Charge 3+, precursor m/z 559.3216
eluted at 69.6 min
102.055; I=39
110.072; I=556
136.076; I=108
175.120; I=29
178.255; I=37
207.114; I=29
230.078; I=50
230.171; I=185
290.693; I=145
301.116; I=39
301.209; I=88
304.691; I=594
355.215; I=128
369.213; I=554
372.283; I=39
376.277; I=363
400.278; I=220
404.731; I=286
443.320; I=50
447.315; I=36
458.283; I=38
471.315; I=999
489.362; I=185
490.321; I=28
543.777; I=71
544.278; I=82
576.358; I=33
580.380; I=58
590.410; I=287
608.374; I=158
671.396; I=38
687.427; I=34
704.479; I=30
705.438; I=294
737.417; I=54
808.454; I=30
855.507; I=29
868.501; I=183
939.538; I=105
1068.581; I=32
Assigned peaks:
ion	m/z
immonium E	102.055
immonium H	110.072
immonium Y	136.076
cleaved tag	230.171
b(1)	301.209
b(4)(2+)	304.691
b(5)(2+)	369.213
a(2)	372.283
y(1)	376.277
b(2)	400.278
b(6)(2+)	404.731
a(3)	443.320
b(3)	471.315
y(2)	489.362
b(8)(2+)	543.777
b(8)(2+) isotope	544.278
a(4)	580.380
y(3)	590.410
b(4)	608.374
y(4)-H2O	687.427
y(4)	705.438
b(5)	737.417
b(6)	808.454
y(5)	868.501
y(6)	939.538
y(7)	1068.581
Ranking:
- [TMT6plex]-AVAHEAYDTLK[TMT6plex] (confident)
Modifications: a TMT 6/10/11-plex tag on the N-terminus and a TMT 6/10/11-plex tag on K11; Formula: C70[13C]8H124N16[15N]2O22; Precursor mass error: +4.9 ppm; Matched intensity: 89%; Backbone bonds with an ion: 10 of 10; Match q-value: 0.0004; Protein match: Fatty acid biosynthesis transcriptional regulator (Dhaf_3822, B8FRS8); Location: 57-67; Species: Desulfitobacterium hafniense; Residues the ladder does not order: none

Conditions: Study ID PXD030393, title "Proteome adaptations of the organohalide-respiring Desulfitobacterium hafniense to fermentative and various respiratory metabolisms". The sample analysed here came from Desulfitobacterium hafniense DCB-2. Sample details: strain: DCB-2; material: cells; extract: OFF-Gel peptide fraction; fraction: 04. Enzymatic digestion was performed using trypsin. Precursors were fragmented using HCD; instrument: Orbitrap Fusion Lumos.